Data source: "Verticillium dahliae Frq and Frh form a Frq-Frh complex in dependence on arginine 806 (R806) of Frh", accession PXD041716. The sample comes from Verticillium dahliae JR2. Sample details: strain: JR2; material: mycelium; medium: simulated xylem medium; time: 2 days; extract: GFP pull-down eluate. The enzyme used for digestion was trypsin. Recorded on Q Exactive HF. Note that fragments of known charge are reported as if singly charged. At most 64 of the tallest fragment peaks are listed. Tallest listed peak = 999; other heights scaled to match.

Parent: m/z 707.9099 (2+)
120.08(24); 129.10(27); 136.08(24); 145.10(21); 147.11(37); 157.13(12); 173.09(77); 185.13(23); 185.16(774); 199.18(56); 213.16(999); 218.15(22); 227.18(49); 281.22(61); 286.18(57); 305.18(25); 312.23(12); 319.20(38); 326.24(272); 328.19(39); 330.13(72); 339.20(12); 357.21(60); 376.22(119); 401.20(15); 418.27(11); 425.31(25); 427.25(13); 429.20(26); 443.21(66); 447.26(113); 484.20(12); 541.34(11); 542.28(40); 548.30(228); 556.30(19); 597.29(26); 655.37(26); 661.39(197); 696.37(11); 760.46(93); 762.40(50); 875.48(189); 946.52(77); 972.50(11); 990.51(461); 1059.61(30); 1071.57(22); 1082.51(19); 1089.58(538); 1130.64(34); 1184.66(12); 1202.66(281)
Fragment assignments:
129.10	y1-H2O
145.10	internal-TA-CO
147.11	y1
173.09	internal-TA
185.16	a2
199.18	internal-LI-CO
213.16	b2
218.15	y2
227.18	internal-LI
286.18	internal-ITA
319.20	y3
326.24	b3
328.19	internal-IVD
330.13	internal-VDD
376.22	y4
425.31	b4
429.20	internal-VDDV
443.21	internal-IVDD
447.26	y5
548.30	y6
655.37	b6
661.39	y7
760.46	y8
875.48	y9
972.50	y10-H2O
990.51	y10
1071.57	y11-H2O
1089.58	y11
1184.66	y12-H2O
1202.66	y12
First choice: VLIVDDVITAGTAK - confident
PTMs: none
Formula: C63H111N15O21
Monoisotopic mass: 1413.8079 Da
Intensity explained: 89%
Cleavages seen: 12 of 13
From protein: Orotate phosphoribosyltransferase (BJF96_g144, A0A2J8CHD8)
Protein positions: 134-147
Stretches of unproven order: V1-L2